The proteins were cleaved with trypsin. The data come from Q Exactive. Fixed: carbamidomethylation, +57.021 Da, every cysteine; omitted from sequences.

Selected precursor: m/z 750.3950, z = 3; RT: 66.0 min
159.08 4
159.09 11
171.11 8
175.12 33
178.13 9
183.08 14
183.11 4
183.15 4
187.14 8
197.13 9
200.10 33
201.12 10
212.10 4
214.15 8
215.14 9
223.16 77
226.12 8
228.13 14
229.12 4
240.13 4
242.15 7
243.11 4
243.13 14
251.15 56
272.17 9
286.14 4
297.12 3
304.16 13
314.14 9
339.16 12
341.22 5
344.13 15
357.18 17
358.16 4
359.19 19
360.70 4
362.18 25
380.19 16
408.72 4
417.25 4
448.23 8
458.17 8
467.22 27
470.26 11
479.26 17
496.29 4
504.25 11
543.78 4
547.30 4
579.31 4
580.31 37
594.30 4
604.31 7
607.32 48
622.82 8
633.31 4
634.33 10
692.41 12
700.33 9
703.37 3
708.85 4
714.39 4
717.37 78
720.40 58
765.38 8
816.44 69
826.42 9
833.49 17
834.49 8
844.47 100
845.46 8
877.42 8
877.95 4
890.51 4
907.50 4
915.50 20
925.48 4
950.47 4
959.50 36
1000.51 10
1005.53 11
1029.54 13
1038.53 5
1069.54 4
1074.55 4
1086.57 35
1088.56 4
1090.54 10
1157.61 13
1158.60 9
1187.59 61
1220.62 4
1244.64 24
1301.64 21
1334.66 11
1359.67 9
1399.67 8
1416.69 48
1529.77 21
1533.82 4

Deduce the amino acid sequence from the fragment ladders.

From precursor m/z 750.3950 and charge 3+, the neutral mass comes to 2248.163 Da.

Start at 19.018 (water plus a proton) and follow the y series from the C-terminus:
y1 175.12: +156.10 = R
y2 304.16: +129.04 = E
y3 467.22: +163.06 = Y
y4 580.31: +113.09 = L/I
y5 717.37: +137.06 = H
y6 816.44: +99.07 = V
y7 915.50: +99.06 = V
y8 1029.54: +114.04 = N
y9 1086.57: +57.03 = G
y10 1157.61: +71.04 = A
y11 1244.64: +87.03 = S
y12 1359.67: +115.03 = D
y13 1416.69: +57.02 = G
y14 1529.77: +113.08 = L/I
The last y ion falls 719.40 short of MH+, which corresponds to an unresolved gap

b ladder (N-terminus first), start = proton (1.007):
b2 251.15: +250.14 = possibly H + L/I
b3 380.19: +129.04 = E
b4 479.26: +99.07 = V
b5 607.32: +128.06 = Q
b6 720.40: +113.08 = L/I
b7 833.49: +113.09 = L/I
b8 890.51: +57.02 = G
b9 1005.53: +115.02 = D
b? 1220.62: +215.09 = possibly N + T, or Q + S
b? 1334.66: +114.04 = N

Sequence with mass gaps: {250.14}EVQLLGDSAGNVVHLYER. L stands for leucine or isoleucine, which have the same mass.

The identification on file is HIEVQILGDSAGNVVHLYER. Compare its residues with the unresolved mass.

HI weighs 250.143, for the gap of 250.14.
Whole peptide: calculated 2248.160 Da, measured 2248.163.

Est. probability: 0.99
What each peak is: 159.08 internal SA, 171.11 internal LG, 175.12 y1, 201.12 internal EV-CO, 214.15 internal QI-CO, 215.14 internal IE-CO, 223.16 a2, 228.13 internal VQ, 229.12 internal EV, 240.13 b4^2, 242.15 internal QI, 243.11 internal AGN, 243.13 internal IE, 251.15 b2, 286.14 internal LGD, 304.16 y2, 339.16 internal EVQ-H2O, 341.22 internal VQI, 357.18 internal EVQ, 359.19 y5^2, 360.70 b6^2, 362.18 b3-H2O, 380.19 b3, 408.72 y6^2, 417.25 b7^2, 467.22 y3, 470.26 internal IEVQ, 479.26 b4, 543.78 y9^2, 579.31 y10^2, 580.31 y4, 607.32 b5, 622.82 y11^2, 692.41 a6, 700.33 y5-NH3, 703.37 b6-NH3, 708.85 y13^2, 717.37 y5, 720.40 b6, 765.38 y14^2, 816.44 y6, 826.42 b16-H2O^2, 833.49 b7, 890.51 b8, 915.50 y7, 1005.53 b9, 1029.54 y8, 1069.54 y9-NH3, 1074.55 b10-H2O, 1086.57 y9, 1157.61 y10, 1220.62 b12, 1244.64 y11, 1334.66 b13, 1359.67 y12, 1399.67 y13-NH3, 1416.69 y13, 1529.77 y14